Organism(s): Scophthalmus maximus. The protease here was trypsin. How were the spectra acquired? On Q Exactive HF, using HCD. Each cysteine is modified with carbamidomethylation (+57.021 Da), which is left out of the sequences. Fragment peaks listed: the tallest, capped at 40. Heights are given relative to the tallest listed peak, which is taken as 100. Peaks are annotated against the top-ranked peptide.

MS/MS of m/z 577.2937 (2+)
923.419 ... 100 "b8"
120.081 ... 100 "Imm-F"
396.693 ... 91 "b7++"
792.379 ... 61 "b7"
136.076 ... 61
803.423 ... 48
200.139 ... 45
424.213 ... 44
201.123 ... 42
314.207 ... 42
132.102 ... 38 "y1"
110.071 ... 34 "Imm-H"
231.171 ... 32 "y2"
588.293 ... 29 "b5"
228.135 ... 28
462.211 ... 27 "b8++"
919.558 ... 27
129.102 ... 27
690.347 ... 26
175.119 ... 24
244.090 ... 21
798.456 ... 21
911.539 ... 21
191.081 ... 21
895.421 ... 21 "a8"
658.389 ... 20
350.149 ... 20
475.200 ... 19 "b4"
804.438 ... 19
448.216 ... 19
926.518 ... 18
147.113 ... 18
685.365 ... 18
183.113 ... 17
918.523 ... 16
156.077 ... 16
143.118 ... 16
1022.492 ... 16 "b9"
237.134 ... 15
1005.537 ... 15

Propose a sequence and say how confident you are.
1. AHEHIFGMVL | very strong

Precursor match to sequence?
Expected m/z 577.2948; deviation -1.9 ppm.